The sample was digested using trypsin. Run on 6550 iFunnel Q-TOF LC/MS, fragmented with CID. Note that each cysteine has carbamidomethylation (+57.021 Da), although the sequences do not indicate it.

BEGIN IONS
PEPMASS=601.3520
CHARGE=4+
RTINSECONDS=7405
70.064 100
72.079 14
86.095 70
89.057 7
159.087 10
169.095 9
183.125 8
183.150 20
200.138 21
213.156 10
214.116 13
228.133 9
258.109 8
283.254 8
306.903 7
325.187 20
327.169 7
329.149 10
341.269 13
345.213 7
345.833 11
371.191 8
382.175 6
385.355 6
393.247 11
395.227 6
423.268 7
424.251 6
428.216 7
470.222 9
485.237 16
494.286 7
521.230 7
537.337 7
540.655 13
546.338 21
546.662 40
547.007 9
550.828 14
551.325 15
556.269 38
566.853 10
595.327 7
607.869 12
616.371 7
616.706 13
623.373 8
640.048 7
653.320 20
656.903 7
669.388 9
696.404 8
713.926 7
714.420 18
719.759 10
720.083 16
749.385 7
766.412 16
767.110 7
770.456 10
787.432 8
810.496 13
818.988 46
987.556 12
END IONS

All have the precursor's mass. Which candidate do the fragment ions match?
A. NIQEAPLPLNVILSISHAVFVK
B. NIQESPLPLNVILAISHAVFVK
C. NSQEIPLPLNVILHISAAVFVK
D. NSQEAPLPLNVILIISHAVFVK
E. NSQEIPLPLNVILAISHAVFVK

A - NIQEAPLPLNVILSISHAVFVK.

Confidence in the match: 0.99
Fragment assignments: 393.25 = y3, 787.43 = y7, 987.56 = y9, 494.29 = y9^2, 550.83 = y10^2, 656.90 = y12^2, 713.93 = y13^2, 770.46 = y14^2, 818.99 = y15^2, 546.34 = y15^3, 616.37 = y17^3, 640.05 = y18^3, 228.13 = b2, 485.24 = b4, 556.27 = b5, 653.32 = b6, 766.41 = b7, 749.39 = b7-17, 200.14 = a2, 169.10 = internal-AP, 214.12 = internal-NV, 258.11 = internal-QE, 325.19 = internal-PLN, 371.19 = internal-IQE, 424.25 = internal-PLNV, 537.34 = internal-PLNVI, 70.06 = immonium P, 72.08 = immonium V, 86.10 = immonium L/I, 551.33 = y10^2+i, 616.71 = y17^3+i